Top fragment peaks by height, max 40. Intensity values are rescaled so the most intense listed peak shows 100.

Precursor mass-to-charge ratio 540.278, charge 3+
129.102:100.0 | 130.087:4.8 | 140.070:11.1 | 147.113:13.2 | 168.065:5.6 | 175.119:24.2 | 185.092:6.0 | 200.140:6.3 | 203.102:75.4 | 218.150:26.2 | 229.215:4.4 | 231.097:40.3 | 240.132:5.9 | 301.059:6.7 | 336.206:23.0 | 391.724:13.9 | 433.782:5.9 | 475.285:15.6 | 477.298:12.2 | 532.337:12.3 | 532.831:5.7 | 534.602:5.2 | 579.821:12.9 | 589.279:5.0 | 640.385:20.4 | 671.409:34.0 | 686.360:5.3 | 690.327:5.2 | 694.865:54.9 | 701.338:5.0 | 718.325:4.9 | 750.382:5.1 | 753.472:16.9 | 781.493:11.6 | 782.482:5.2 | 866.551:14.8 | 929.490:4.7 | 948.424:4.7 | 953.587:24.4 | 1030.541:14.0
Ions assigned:
y1-H2O	129.102
a2	203.102
y12^2	694.865
b2	231.097
y6	671.409
y2	218.150
y6^2	336.206
y4	475.285
y9	1030.541
y7-H2O^2	391.724
y1	147.113
y10^2	579.821
y2-H2O	200.140
y12-NH3^2	686.360
parent-NH3^3	534.602
b6	690.327
y13-H2O^2	750.382
b5	589.279
b12^2	701.338
y1-NH3	130.087
b8	948.424
y8	929.490
Candidate: TETEKTEEPVKEAK
ID confidence: very high
Not ruled out: none
Modified residues: none
Formula: C68H115N17O28
Share of listed intensity explained: 71%
Bonds covered: 8 of 13
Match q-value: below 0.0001
From protein: Enolase-phosphatase E1 (A0A7M7Q3N3)
Position in protein: 362-375
Precursor neutral mass: 1617.812 Da

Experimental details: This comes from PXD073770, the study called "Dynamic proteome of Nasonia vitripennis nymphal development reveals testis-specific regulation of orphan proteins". Organism(s): Nasonia vitripennis. enzyme=trypsin. Instrument of acquisition: Q Exactive HF.